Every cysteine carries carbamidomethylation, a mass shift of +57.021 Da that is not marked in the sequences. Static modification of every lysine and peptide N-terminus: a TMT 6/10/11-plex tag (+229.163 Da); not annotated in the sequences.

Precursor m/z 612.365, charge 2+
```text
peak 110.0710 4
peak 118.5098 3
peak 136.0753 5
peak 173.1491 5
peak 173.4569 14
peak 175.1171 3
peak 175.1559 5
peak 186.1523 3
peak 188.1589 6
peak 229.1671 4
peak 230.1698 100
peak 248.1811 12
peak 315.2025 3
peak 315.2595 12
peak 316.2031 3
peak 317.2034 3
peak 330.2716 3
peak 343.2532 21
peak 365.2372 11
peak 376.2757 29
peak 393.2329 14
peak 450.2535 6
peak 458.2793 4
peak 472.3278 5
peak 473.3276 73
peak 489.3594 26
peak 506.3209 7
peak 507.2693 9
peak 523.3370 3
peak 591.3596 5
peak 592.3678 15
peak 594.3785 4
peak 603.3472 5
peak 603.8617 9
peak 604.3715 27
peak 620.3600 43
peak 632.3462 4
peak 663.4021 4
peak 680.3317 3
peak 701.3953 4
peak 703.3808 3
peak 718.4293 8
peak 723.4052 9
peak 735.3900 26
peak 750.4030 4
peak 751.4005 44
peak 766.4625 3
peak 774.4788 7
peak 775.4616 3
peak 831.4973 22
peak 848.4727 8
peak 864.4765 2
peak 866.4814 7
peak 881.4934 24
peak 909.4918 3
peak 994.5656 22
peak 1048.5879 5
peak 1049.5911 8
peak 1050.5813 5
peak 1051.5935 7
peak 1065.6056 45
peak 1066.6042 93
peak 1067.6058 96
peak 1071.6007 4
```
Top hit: YGGLMPK - almost certain
Elemental formula: C51[13C]8H96N10[15N]2O13S
Monoisotopic mass: 1222.7150 Da
Matched intensity: 42%
Precursor neutral mass: 1222.715 Da
Assigned peaks: 136.0753 (immonium Y); 230.1698 (whole tag); 365.2372 (a1); 376.2757 (y1); 393.2329 (b1); 450.2535 (b2); 473.3276 (y2); 507.2693 (b3); 592.3678 (a4); 604.3715 (y3); 620.3600 (b4); 723.4052 (a5); 751.4005 (b5); 774.4788 (y5); 831.4973 (y6)

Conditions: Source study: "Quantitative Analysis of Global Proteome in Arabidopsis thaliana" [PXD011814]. Sample species: Arabidopsis thaliana. Experimental condition: material: seedling. The proteins had been digested by trypsin. The instrument in this experiment was Q Exactive; ions were fragmented by HCD.